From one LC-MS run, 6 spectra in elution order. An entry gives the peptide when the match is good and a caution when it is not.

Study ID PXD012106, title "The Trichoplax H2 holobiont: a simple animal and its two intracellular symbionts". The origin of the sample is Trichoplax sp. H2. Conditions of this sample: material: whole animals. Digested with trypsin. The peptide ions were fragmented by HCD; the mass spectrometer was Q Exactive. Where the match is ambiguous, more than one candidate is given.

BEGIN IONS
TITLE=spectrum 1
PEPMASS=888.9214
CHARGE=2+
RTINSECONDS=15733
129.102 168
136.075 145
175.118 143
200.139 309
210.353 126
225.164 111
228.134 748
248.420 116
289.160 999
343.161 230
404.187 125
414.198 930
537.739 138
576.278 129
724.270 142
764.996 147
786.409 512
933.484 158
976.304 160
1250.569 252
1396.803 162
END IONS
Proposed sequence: NLDAISDDFPITAN(deam)NR
Probability correct: 90%
Could also be: NLDAISDDFPITANN(deam)R, 5%
Too few site-determining ions to place the modification firmly.
Mass error: -2.5 ppm; Explained intensity: 76%; Precursor neutral mass: 1775.828 Da
Ion assignments, assuming the first:
y1: 175.118
a2: 200.139
b2: 228.134
y2: 289.160
b3: 343.161
y3: 404.187
b4: 414.198
y5: 576.278
y7: 786.409
y8: 933.484
y11: 1250.569

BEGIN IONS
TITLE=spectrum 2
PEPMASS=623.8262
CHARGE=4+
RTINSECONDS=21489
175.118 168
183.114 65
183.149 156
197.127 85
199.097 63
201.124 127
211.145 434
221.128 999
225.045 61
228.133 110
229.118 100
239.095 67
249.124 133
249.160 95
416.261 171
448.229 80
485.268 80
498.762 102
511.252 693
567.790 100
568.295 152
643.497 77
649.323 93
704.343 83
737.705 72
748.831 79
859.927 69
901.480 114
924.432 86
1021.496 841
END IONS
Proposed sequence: TFTEN(deam)GRNILPILPSEEFKER as its M+1 isotope
Probability correct: 75%
Could also be: TFTENGRN(deam)ILPILPSEEFKER as its M+1 isotope, 15%
Precursor neutral mass: 2491.276 Da (M+1 peak)
Ion assignments, assuming the first:
y1: 175.118
int LP-CO: 183.149
int LP: 211.145
a2: 221.128
int NI: 228.133
b2: 249.124
y8++: 511.252
y9++: 567.790
y9++ M+1: 568.295
y7: 924.432
y8: 1021.496

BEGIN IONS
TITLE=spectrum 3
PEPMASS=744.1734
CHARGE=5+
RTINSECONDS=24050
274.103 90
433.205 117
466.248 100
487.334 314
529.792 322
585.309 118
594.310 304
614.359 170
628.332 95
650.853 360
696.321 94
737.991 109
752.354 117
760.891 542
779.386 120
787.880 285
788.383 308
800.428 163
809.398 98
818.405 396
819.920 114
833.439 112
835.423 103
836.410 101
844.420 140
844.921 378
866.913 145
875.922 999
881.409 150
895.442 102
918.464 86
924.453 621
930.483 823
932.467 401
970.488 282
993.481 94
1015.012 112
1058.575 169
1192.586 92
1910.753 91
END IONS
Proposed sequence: FGLDSNTAAFTGHAIALYLDDGYLEKPC(cam)ADAIKR as its M+3 isotope
Probability correct: 90%
Could also be: none close
Explained intensity: 70%; Precursor neutral mass: 3715.831 Da (M+3 peak)
Ion assignments:
b4: 433.205
y4: 487.334
y9++: 529.792
y10-H2O++: 585.309
y10++: 594.310
y11++: 650.853
b15++: 752.354
y13++: 760.891
b16++: 787.880
b16++ M+1: 788.383
y14-H2O++: 809.398
y14++: 818.405
y7: 833.439
b17-H2O++: 835.423
b17++: 844.420
b17++ M+1: 844.921
y15-H2O++: 866.913
y15++: 875.922
y8: 930.483
y16++: 932.467
y9: 1058.575

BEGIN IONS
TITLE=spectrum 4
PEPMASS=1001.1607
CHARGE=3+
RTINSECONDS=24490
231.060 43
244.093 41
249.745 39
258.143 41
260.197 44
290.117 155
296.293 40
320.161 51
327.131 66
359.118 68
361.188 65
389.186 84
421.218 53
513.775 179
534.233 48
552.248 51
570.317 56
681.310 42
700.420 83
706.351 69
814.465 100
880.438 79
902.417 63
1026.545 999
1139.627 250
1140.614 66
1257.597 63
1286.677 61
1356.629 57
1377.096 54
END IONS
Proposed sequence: TMGVYPFGFSVAVDDQFLPDNPETLLK as its M+1 isotope
Probability correct: 90%
Could also be: none close
Explained intensity: 80%; Precursor neutral mass: 3000.460 Da (M+1 peak)
Ion assignments:
int DD: 231.060
int DQ: 244.093
int SVA: 258.143
y2: 260.197
b3: 290.117
int GVY: 320.161
int PDN: 327.131
int DDQ: 359.118
a4: 361.188
b4: 389.186
y9++: 513.775
b5-H2O: 534.233
b5: 552.248
y10++: 570.317
y6: 700.420
y7: 814.465
y9: 1026.545
y10: 1139.627
b12: 1257.597

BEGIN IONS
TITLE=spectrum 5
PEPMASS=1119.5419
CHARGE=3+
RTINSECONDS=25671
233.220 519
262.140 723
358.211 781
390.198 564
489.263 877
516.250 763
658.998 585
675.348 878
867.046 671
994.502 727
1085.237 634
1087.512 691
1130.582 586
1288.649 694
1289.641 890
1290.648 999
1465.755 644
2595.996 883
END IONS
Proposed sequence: VMGEVIENEALMQEYDTLASNLLDWVQDK as its M+3 isotope
Probability correct: 85%
Could also be: none close
Explained intensity: 39%; Precursor neutral mass: 3355.604 Da (M+3 peak)
Ion assignments:
y2: 262.140
y3: 390.198
y4: 489.263
b5: 516.250
y5: 675.348
y9: 1130.582
y11: 1288.649

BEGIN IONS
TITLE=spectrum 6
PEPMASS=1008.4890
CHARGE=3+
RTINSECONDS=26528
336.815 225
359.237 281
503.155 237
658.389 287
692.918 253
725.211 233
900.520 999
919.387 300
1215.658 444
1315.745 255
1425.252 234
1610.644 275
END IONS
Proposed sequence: ASEVC(cam)GSVEMDTTLEVVDSLIEDLAAIR as its M+1 isotope
Probability correct: 60%
Could also be: none close
Precursor neutral mass: 3022.445 Da (M+1 peak)
Ion assignments:
y3: 359.237
y6: 658.389
y8: 900.520
b9: 919.387
y11: 1215.658